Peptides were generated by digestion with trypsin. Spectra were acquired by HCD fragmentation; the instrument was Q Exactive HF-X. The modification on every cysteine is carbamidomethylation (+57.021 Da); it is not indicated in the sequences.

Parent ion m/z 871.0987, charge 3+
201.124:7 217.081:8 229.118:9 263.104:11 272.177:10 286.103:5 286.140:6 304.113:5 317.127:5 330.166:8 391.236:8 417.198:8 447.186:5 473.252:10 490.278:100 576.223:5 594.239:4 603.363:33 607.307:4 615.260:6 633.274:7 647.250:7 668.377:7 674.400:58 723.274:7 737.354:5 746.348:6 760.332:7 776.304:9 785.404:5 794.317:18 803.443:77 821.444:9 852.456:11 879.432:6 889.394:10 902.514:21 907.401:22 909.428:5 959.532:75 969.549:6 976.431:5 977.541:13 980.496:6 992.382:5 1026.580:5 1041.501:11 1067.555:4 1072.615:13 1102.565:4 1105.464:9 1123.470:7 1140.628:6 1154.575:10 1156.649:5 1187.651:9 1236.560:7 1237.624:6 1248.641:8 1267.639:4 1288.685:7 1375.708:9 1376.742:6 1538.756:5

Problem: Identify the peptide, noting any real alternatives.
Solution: FDTTEEAISELSTDLGVEALPAFR - almost certain, 99%

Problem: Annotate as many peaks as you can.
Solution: 201.124 IS internal; 217.081 DT internal; 229.118 DL internal; 263.104 b2; 286.103 STD-H2O internal; 286.140 DLG internal; 304.113 STD internal; 330.166 ISE internal; 417.198 SELS internal; 447.186 b4-H2O; 473.252 y4-NH3; 490.278 y4; 576.223 b5-H2O; 594.239 b5; 603.363 y5; 674.400 y6; 723.274 b6; 776.304 b7-H2O; 794.317 b7; 803.443 y7; 889.394 b8-H2O; 902.514 y8; 907.401 b8; 959.532 y9; 976.431 b9-H2O; 1072.615 y10; 1105.464 b10-H2O; 1123.470 b10; 1187.651 y11; 1236.560 b11; 1288.685 y12; 1375.708 y13

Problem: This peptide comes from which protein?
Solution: thioredoxin-dependent peroxiredoxin (PRX2, D7G6K3), residues 332 to 355.

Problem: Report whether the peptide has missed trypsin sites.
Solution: Missed cleavages: none.

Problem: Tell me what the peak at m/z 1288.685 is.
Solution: m/z 1288.685 represents y12, namely the last 12 residues (TDLGVEALPAFR), charge 1+.

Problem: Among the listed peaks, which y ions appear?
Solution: y4, y5, y6, y7, y8, y9, y10, y11, y12 and y13.